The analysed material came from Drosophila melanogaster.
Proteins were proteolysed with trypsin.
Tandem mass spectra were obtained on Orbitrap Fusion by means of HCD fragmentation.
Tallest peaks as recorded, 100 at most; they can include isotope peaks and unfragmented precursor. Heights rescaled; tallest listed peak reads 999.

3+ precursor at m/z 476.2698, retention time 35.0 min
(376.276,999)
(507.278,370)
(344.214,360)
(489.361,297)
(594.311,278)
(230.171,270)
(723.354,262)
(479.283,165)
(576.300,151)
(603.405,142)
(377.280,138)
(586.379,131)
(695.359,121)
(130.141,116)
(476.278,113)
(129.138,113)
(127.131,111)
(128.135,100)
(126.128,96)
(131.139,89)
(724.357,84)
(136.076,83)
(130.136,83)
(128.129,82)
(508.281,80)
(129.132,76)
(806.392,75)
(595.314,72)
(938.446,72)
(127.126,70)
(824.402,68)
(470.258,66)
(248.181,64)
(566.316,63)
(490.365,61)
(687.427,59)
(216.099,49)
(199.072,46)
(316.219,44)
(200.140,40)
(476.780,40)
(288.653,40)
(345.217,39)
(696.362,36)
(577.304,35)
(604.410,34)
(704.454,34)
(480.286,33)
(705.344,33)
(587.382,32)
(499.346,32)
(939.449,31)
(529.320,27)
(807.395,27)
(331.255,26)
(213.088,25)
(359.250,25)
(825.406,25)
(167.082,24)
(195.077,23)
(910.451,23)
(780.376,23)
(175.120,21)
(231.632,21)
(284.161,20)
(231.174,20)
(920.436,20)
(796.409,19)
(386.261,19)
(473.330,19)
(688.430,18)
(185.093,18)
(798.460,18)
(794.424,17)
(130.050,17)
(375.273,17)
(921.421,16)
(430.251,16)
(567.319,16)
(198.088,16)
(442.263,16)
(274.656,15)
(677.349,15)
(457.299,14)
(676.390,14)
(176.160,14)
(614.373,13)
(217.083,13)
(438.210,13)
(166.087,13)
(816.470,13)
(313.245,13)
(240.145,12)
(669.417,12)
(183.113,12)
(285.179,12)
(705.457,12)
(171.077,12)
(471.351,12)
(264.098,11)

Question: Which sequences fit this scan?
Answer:
- (tmt)-NYSETNIK(tmt) 99%

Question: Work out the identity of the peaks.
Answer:
126.13	reporter
127.13	reporter
127.13	reporter
128.13	reporter
128.14	reporter
129.13	reporter
129.14	reporter
130.14	reporter
130.14	reporter
131.14	reporter
136.08	immonium Y
198.09	int(TN-H2O)
199.07	int(SE-H2O)
216.10	int(TN)
217.08	int(SE)
230.17	tag ion
231.17	tag ion 13C
316.22	a1
344.21	b1
345.22	b1 13C
359.25	y1-NH3
376.28	y1
377.28	y1 13C
471.35	y2-H2O
479.28	a2
480.29	a2 13C
489.36	y2
490.37	y2 13C
507.28	b2
508.28	b2 13C
566.32	a3
567.32	a3 13C
576.30	b3-H2O
577.30	b3-H2O 13C
586.38	y3-NH3
587.38	y3-NH3 13C
594.31	b3
595.31	b3 13C
603.41	y3
604.41	y3 13C
687.43	y4-NH3
688.43	y4-NH3 13C
695.36	a4
696.36	a4 13C
704.45	y4
705.34	b4-H2O
705.46	y4 13C
723.35	b4
724.36	b4 13C
796.41	a5
806.39	b5-H2O
807.40	b5-H2O 13C
816.47	y5-NH3
824.40	b5
825.41	b5 13C
910.45	a6
920.44	b6-H2O
921.42	b6-NH3
938.45	b6
939.45	b6 13C

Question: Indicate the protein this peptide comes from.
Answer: Coatomer subunit alpha (alphaCOP, O77285), residues 996 to 1003.

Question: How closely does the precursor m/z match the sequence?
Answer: Taking 476.2696 as the calculated m/z, the error equals +0.4 ppm.

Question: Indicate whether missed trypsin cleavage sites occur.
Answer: None present.

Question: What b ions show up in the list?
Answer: b1, b2, b3, b4, b5 and b6.